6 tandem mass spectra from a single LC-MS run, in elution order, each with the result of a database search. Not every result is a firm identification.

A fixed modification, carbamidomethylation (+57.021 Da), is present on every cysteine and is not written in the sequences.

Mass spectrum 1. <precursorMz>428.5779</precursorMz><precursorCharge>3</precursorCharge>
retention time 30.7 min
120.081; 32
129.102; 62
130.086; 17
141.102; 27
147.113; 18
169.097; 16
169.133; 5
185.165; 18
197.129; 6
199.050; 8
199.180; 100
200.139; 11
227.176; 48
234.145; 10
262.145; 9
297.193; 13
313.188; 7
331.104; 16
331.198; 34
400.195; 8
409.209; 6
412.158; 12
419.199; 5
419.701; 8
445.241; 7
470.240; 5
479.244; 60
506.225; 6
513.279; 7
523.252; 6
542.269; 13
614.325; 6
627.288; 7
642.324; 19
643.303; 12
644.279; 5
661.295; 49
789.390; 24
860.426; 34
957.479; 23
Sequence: ILVPDFHQSVK with an M+1 precursor
Probability: 0.80
Peak labels: 120.081 = immonium F | 129.102 = y1-H2O | 130.086 = y1-NH3 | 147.113 = y1 | 169.133 = int(VP-CO) | 197.129 = int(VP) | 199.180 = a2 | 227.176 = b2 | 470.240 = y8-H2O²⁺ | 479.244 = y8²⁺ | 860.426 = y7 | 957.479 = y8

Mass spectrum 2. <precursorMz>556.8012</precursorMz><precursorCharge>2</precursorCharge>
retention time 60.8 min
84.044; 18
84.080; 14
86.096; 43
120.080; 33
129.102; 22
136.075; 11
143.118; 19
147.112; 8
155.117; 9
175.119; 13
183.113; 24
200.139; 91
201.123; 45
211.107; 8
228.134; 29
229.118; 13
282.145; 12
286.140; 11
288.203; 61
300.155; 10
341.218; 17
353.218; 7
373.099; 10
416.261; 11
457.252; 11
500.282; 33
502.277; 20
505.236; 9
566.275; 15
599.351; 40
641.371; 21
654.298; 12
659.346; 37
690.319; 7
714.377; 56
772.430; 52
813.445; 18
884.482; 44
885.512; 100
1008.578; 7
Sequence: Q[+0.9840]VAVDVPDIR
Probability: 0.98
Formula: C48H81N13O17; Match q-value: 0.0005; Order not fixed by the main ion series: Q1-V2, P7-D8
Peak labels: 86.096 = immonium L/I | 175.119 = y1 | 201.123 = a2 | 211.107 = b2-H2O | 229.118 = b2 | 282.145 = b3-H2O | 286.140 = int(AVD) | 288.203 = y2 | 300.155 = b3 | 500.282 = y4 | 599.351 = y5 | 714.377 = y6 | 813.445 = y7 | 884.482 = y8

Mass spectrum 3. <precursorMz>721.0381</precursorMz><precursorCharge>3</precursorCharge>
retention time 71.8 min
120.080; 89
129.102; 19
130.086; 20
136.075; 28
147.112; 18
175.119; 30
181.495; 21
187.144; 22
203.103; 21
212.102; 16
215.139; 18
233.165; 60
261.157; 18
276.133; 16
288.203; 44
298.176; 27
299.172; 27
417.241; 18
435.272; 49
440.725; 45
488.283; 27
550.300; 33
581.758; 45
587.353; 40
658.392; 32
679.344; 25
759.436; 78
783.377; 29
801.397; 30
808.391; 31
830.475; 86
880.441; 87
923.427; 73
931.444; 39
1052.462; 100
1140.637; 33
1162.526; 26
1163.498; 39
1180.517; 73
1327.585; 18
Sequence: TTITMDKNDPNVATAVAELR with an M+1 precursor
Probability: 0.99
Formula: C90H154N26O33S; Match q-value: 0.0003; Order not fixed by the main ion series: I3-D9, P10-V12, A17-E18
Peak labels: 175.119 = y1 | 203.103 = b2 | 288.203 = y2 | 298.176 = b3-H2O | 488.283 = y4 | 587.353 = y5 | 658.392 = y6 | 759.436 = y7 | 830.475 = y8 | 1140.637 = y11

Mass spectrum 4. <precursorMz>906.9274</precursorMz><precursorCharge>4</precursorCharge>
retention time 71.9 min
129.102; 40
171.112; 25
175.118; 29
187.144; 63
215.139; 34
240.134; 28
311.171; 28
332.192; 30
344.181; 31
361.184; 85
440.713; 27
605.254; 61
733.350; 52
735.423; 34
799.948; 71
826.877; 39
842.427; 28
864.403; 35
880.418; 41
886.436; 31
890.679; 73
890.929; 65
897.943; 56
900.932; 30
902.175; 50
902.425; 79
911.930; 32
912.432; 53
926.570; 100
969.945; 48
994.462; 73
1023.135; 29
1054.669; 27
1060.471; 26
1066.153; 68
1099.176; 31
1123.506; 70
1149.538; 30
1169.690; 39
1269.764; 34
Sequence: LGSAVEERPENKDM[+15.9949]IDGISEEALENFKEDGER with an M+2 precursor
Probability: 0.90
Formula: C150H240N42O60S; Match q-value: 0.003; Order not fixed by the main ion series: L1-G2, S3-D16, G17-I18, S19-L23, E28-D29, G30-E31
Peak labels: 171.112 = b2 | 175.118 = y1 | 240.134 = b3-H2O | 311.171 = b4-H2O | 361.184 = y3 | 440.713 = y7²⁺ | 605.254 = y5 | 733.350 = y6 | 826.877 = y14²⁺ | 880.418 = y7 | 900.932 = b16²⁺ | 902.175 = p-NH3⁴⁺ | 902.425 = p-NH3⁴⁺ M+1 | 911.930 = y16²⁺ | 912.432 = y16²⁺ M+1 | 994.462 = y8 | 1123.506 = y9 | 1149.538 = b21-H2O²⁺

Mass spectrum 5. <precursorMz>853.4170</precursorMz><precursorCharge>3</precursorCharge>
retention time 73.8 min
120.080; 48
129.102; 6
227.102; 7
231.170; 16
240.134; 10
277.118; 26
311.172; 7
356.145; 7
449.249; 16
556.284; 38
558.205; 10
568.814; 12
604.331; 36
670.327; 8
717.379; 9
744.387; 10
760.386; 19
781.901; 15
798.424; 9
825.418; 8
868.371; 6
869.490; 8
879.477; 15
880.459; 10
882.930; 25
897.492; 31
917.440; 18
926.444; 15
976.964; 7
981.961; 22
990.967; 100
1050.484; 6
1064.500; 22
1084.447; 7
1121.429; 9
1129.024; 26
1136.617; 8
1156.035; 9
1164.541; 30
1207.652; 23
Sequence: LRGNN[+0.9840]NKVPAAAPEESDSEFEAVI
Probability: 0.65
Other contenders: LRGN[+0.9840]NNKVPAAAPEESDSEFEAVI, 0.25; LRGNNN[+0.9840]KVPAAAPEESDSEFEAVI, 0.05
Peak labels under the best match: 120.080 = immonium F | 227.102 = int(PE) | 231.170 = y2 | 240.134 = int(PAA) | 277.118 = int(EF) | 311.172 = int(PAAA) | 356.145 = int(PEE) | 449.249 = b8²⁺ | 556.284 = b5 | 558.205 = int(PEESD) | 568.814 = b11²⁺ | 604.331 = b12²⁺ | 670.327 = b6 | 717.379 = b14²⁺ | 781.901 = b15²⁺ | 798.424 = b7 | 825.418 = b16²⁺ | 869.490 = a8 | 879.477 = b8-H2O | 880.459 = b8-NH3 | 882.930 = b17²⁺ | 897.492 = b8 | 917.440 = b18-H2O²⁺ | 926.444 = b18²⁺ | 981.961 = b19-H2O²⁺ | 990.967 = b19²⁺ | 1050.484 = y20-H2O²⁺ | 1064.500 = b20²⁺ | 1129.024 = b21²⁺ | 1136.617 = b11 | 1156.035 = b22-NH3²⁺ | 1164.541 = b22²⁺ | 1207.652 = b12

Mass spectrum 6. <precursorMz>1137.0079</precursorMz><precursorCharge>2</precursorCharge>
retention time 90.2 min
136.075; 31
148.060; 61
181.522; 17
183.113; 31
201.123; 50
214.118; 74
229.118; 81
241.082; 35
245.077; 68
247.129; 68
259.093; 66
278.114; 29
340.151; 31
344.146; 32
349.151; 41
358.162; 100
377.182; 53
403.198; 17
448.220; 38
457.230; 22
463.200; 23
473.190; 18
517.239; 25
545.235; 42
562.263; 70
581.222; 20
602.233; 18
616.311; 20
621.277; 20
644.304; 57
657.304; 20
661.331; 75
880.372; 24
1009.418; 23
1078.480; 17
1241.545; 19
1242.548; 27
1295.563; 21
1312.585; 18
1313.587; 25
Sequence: VNYANVSTN[+0.9840]NYALDEVEEVE
Probability: 0.55
Other contenders: VNYANVSTNN[+0.9840]YALDEVEEVE, 0.40
Peak labels under the best match: 136.075 = immonium Y | 148.060 = y1 | 214.118 = b2 | 229.118 = y2-H2O | 241.082 = int(EE-H2O) | 245.077 = int(DE) | 247.129 = y2 | 259.093 = int(EE) | 278.114 = int(NY) | 344.146 = int(DEV) | 349.151 = int(NYA) | 358.162 = y3-H2O | 377.182 = b3 | 448.220 = b4 | 457.230 = int(LDEV) | 473.190 = int(DEVE) | 545.235 = b5-NH3 | 562.263 = b5 | 644.304 = b6-NH3 | 661.331 = b6 | 1078.480 = b10 | 1241.545 = b11 | 1242.548 = b11 M+1 | 1295.563 = b12-NH3 | 1312.585 = b12 | 1313.587 = b12 M+1

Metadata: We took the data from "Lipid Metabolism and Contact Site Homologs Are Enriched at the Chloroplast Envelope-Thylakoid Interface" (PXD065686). The sample material stems from Lathyrus oleraceus. Recorded for this sample: material: chloroplast membrane fraction; extract: sucrose gradient membrane fraction, in-gel tryptic digest. Proteins were subjected to digestion with trypsin. Instrument of acquisition: Orbitrap Eclipse.